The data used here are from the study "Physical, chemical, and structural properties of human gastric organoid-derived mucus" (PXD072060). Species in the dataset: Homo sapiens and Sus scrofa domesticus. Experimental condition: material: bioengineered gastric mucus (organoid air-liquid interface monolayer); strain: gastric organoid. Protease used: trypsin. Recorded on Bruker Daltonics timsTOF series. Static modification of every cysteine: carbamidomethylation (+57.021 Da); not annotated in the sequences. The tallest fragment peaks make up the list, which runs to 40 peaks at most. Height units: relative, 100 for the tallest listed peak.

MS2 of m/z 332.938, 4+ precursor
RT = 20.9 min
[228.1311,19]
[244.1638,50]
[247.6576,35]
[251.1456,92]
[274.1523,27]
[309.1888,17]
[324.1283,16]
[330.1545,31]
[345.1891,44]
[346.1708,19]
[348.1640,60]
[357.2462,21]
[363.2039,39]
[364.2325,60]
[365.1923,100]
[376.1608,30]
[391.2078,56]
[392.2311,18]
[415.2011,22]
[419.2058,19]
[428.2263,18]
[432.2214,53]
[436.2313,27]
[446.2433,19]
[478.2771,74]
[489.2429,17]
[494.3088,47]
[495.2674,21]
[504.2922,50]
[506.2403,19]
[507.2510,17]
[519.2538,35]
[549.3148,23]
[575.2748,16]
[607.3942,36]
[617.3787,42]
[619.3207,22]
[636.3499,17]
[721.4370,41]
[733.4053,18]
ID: KYASSANLHLPK (almost certain)
Modified residues: none
Chemical formula: C60H97N17O17
Bond coverage: 6 of 11
Neutral mass: 1327.723 Da
Assigned peaks:
- y2 +PK, 244.16
- y3 +L, 357.25
- y4 +H, 494.31
- y4++, 247.66
- y5 +L, 607.39
- y6 +N, 721.44
- b3 +KYA, 363.20
- b2-H2O, 274.15
- b3-H2O, 345.19
- b3-NH3, 346.17
- b4-H2O, 432.22
- b5-H2O, 519.25
- int LHL, 364.23
- int NLH, 365.19
- int ANLH, 436.23
- int NLHL, 478.28